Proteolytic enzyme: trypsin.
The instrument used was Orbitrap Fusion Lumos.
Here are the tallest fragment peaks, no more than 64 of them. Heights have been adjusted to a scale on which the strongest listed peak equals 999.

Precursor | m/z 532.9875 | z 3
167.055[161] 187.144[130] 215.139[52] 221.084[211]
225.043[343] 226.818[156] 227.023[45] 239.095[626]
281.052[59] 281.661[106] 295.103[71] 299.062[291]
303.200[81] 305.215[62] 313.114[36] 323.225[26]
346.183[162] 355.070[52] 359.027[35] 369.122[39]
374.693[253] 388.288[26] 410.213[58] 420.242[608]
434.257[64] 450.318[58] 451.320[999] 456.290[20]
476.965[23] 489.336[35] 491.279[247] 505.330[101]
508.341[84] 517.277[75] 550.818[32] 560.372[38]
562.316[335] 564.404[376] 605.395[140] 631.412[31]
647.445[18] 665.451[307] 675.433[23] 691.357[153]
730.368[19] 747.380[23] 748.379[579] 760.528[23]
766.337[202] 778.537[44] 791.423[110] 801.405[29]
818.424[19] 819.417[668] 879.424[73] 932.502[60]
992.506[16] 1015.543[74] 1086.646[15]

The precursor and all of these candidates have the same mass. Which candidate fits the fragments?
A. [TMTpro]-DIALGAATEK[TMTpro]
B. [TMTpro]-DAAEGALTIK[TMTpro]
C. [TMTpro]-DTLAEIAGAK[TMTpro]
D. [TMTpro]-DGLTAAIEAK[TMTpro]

The answer is B. Match counts for b and y ions: 2 for A, 11 for B, 2 for C and 2 for D.

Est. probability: 99%
Peak identities: y1+ 451.320; y2+ 564.404; y3+ 665.451; y4+ 778.537; b1+ 420.242; b2+ 491.279; b3+ 562.316; b4+ 691.357; b5+ 748.379; b6+ 819.417; b7+ 932.502; y3-H2O+ 647.445; y4-H2O+ 760.528; b5-H2O+ 730.368; b6-H2O+ 801.405; b8-H2O+ 1015.543; a6+ 791.423; LT-CO internal 187.144; LT internal 215.139; intact tag 305.215